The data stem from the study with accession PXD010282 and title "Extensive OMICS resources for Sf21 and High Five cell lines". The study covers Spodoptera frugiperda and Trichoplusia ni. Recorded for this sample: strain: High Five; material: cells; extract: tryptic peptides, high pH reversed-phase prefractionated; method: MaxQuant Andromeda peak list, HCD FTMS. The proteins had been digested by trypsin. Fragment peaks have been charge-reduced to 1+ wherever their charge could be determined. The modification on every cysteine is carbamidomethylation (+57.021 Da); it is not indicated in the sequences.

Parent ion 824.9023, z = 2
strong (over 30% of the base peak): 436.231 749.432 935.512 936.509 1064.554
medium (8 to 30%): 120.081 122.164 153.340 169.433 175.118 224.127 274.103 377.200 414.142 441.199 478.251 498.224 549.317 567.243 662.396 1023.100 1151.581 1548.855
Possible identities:
  [-17.0265]-QLTDGSEWSLLNFR (almost certain)
PTMs: cyclisation to pyroglutamate on the N-terminus
Chemical formula: C74H109N19O24
Intensity explained: 81%
Cleavages seen: 9 of 13
From protein: protein-tyrosine-phosphatase (LOC113497897, A0A7E5VYX5)
Position in protein: 116-129
Protein's organism: Trichoplusia ni
Precursor neutral mass: 1647.790 Da
Stretches of unproven order: Q1-D4, N12-F13
Explained peaks: immonium F 120.081; y1 175.118; int(TDG) 274.103; y3 436.231; b4 441.199; b5 498.224; y4 549.317; b6-H2O 567.243; y5 662.396; y6 749.432; y7 935.512; y7 isotope 936.509; y8 1064.554; y9 1151.581